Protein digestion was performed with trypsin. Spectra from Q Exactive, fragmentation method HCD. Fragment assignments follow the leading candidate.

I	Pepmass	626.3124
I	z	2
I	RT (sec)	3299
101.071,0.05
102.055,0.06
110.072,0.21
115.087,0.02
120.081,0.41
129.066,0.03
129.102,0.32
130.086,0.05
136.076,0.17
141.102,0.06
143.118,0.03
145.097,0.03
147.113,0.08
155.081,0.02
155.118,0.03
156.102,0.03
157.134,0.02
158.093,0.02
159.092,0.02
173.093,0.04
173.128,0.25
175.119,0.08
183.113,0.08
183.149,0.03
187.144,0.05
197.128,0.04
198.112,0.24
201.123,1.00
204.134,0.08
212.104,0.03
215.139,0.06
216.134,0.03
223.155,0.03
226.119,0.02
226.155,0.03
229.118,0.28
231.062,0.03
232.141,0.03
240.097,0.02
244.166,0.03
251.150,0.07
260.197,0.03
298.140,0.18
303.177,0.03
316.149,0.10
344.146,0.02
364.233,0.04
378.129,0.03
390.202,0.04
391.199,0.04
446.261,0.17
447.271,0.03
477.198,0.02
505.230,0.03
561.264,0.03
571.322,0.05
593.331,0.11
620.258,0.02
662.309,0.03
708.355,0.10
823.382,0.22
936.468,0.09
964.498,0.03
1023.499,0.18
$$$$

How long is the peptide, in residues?
Length: 10 residues.

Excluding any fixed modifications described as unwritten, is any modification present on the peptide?
Yes, modified as follows: glutarylation on K8.

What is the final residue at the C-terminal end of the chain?
Lysine, i.e. K.

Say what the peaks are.
147.11 = y1 +K | 204.13 = y2 +G | 446.26 = y3 +K[+114.0317] | 593.33 = y4 +F | 708.36 = y5 +D | 823.38 = y6 +D | 936.47 = y7 +L | 1023.50 = y8 +S | 229.12 = b2 +DL | 316.15 = b3 +S | 129.10 = y1-H2O | 130.09 = y1-NH3 | 298.14 = b3-H2O | 201.12 = a2 | 231.06 = internal-DD | 344.15 = internal-LDD | 378.13 = internal-DDF | 390.20 = internal-FK[+114.0317] | 505.23 = internal-DFK[+114.0317] | 620.26 = internal-DDFK[+114.0317] | 120.08 = immonium F

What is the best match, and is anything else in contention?
DLSLDDFK[+114.0317]GK [90%]